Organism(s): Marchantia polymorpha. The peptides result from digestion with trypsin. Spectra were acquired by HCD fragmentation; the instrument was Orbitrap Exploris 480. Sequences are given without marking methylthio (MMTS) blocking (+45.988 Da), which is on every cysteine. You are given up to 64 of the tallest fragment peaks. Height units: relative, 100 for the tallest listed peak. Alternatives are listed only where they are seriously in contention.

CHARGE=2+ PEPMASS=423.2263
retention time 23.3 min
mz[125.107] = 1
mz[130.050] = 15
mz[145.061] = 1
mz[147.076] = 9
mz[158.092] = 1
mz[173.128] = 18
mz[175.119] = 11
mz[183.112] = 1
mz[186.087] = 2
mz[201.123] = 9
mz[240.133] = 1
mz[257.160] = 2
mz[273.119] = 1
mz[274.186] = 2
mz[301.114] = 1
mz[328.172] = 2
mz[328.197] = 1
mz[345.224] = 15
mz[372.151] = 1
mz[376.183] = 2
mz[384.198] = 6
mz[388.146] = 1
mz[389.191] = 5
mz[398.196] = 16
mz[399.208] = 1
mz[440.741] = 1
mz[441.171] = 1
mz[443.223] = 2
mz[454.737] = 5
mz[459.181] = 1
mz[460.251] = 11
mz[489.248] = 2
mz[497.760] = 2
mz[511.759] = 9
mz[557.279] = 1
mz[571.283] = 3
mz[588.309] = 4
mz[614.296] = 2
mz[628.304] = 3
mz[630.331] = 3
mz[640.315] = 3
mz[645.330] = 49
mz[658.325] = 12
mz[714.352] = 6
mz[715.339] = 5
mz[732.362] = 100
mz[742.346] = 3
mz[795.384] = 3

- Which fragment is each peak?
  175.119,y1 +R
274.186,y2 +V
345.224,y3 +A
460.251,y4 +D
588.309,y5 +Q
645.330,y6 +G
732.362,y7 +S
201.123,b2 +IS
158.092,y1-NH3
257.160,y2-NH3
328.197,y3-NH3
443.223,y4-NH3
571.283,y5-NH3
628.304,y6-NH3
714.352,y7-H2O
715.339,y7-NH3
183.112,b2-H2O
240.133,b3-H2O
173.128,a2
145.061,int SG
186.087,int GQ
273.119,int SGQ
301.114,int GQD
372.151,int GQDA
388.146,int SGQD

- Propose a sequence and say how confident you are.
  ISGQDAVR
Probability correct: 0.99
Other candidates: -

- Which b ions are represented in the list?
  b2.

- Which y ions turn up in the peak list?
  y1, y2, y3, y4, y5, y6 and y7.